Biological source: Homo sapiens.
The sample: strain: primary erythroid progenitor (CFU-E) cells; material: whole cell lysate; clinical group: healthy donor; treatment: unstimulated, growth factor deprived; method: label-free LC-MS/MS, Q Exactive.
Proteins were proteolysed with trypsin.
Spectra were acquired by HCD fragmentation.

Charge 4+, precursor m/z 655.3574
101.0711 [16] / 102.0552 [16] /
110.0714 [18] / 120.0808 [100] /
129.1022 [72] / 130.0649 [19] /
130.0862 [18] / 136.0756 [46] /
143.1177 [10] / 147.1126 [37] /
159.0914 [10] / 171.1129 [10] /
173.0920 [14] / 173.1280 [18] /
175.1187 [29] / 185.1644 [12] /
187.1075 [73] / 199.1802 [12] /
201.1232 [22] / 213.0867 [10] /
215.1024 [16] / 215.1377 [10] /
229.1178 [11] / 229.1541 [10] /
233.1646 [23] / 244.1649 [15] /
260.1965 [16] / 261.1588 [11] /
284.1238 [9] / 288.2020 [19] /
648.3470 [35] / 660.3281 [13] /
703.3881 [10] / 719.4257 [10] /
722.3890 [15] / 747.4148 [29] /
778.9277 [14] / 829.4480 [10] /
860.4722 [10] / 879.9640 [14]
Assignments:
y1: 147.1126
y2: 260.1965
y13++: 722.3890
y14++: 778.9277
y16++: 879.9640
b5: 648.3470
b6: 747.4148
y1-H2O: 129.1022
y1-NH3: 130.0862
immonium E: 102.0552
immonium Y: 136.0756
Peptide candidates:
* RYTLNVLSDLGEGEKVNDEIIIK (good, 90%)
Modifications: none
Calculated monoisotopic mass: 2617.3963 Da
Intensity explained: 36%
Bonds covered: 7 of 22
Protein: Plastin-1 (PLS1, Q14651)
Position in protein: 502-524
Species: Homo sapiens
Neutral mass: 2617.400 Da